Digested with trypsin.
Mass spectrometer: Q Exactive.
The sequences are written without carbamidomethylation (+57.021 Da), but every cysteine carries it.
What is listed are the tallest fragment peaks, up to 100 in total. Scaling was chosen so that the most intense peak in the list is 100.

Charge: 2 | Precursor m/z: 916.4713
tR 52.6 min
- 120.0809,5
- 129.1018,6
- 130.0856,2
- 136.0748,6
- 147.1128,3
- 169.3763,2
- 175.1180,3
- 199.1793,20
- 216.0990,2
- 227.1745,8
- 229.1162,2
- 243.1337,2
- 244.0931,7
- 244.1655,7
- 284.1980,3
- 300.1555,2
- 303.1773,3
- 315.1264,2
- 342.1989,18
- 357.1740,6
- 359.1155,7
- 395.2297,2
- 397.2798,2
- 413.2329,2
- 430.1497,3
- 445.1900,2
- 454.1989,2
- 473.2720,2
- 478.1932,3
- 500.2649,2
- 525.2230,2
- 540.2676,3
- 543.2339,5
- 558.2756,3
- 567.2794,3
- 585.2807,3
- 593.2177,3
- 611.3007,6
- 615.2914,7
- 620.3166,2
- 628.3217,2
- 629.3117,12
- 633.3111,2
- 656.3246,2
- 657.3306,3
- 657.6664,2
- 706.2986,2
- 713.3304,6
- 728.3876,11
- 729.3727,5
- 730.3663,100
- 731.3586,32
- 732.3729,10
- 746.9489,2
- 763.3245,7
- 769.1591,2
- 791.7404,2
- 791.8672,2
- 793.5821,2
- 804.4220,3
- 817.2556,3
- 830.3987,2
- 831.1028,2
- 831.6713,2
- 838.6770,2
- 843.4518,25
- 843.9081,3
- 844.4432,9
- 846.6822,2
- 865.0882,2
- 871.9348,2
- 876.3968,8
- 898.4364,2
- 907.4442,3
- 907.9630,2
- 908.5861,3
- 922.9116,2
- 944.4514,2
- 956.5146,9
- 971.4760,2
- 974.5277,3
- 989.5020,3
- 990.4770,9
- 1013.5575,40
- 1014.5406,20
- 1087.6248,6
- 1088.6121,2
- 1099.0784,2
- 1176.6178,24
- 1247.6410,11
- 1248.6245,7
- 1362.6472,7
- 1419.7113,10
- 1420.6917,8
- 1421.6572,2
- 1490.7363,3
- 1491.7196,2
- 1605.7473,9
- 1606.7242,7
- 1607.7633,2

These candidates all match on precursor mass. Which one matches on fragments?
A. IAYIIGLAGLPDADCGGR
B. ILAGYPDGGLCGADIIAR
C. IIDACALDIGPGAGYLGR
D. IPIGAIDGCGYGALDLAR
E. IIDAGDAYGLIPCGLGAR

E: IIDAGDAYGLIPCGLGAR. The b and y ions that match come to 1 for A, 4 for B, 7 for C, 1 for D and 18 for E.

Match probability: 99%
Interpreted peaks:
730.3663 y7
1013.5575 y10
843.4518 y8
1176.6178 y11
199.1793 a2
342.1989 b3
1247.6410 y12
1419.7113 y14
1605.7473 y16
227.1745 b2
876.3968 b9
359.1155 internal-DAGD
244.0931 internal-DAG
357.1740 internal-IDAG
713.3304 y7-NH3
136.0748 Imm-Y
303.1773 y3
1490.7363 y15
175.1180 y1
989.5020 b10
567.2794 b6-H2O
284.1980 internal-GLI
585.2807 b6
413.2329 b4
971.4760 b10-H2O
656.3246 b7
395.2297 b4-H2O
907.9630 prec-NH3(2+)
229.1162 internal-ID
633.3111 y6
315.1264 internal-AGDA
300.1555 internal-IDA